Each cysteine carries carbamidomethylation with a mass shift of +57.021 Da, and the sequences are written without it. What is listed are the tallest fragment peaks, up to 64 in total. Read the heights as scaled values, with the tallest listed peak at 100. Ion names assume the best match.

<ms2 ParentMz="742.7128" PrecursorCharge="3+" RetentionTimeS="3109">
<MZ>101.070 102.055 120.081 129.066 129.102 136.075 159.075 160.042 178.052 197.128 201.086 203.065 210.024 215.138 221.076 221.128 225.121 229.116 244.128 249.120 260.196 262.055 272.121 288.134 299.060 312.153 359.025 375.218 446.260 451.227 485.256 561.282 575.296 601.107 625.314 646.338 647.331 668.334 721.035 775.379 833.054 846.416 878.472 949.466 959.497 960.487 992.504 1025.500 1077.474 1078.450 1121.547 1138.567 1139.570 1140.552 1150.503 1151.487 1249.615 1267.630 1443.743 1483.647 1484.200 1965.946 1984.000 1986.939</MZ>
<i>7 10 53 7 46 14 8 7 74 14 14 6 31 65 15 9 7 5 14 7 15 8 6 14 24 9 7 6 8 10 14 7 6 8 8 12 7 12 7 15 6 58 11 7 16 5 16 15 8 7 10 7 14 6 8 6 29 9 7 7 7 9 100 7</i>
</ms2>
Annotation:
- y2+ +KI, 260.196
- y3+ +D, 375.218
- y4+ +A, 446.260
- y5+ +E, 575.296
- y6+ +A, 646.338
- y7+ +E, 775.379
- y8+ +A, 846.416
- y9+ +I, 959.497
- y13+, 1443.743
- y18+, 1984.000
- y18++, 992.504
- b10+, 1139.570
- b11+ +Q, 1267.630
- b2-H2O+, 225.121
- b3-H2O+, 312.153
- b6-H2O+, 668.334
- b8-H2O+, 878.472
- b10-H2O+, 1121.547
- b10-H2O++, 561.282
- b11-H2O+, 1249.615
- b11-H2O++, 625.314
- a1+, 102.055
- a2+, 215.138
- SA internal, 159.075
- AE internal, 201.086
- DK internal, 244.128
- AEA internal, 272.121
- imm Q, 101.070
Possible peptides:
1. ELSAERPLNEQIAEAEADKI 0.99
PTMs: none
Elemental formula: C94H156N26O36
Error: -0.4 ppm
Intensity explained: 50%
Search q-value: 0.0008
Source protein: Secretogranin-3 (Scg3, P47867)
Neutral mass: 2225.117 Da

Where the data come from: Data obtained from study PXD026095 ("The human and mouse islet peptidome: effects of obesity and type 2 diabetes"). Species listed for the study: Homo sapiens and Mus musculus. The samples were not digested with a protease. Instrument: Q Exactive.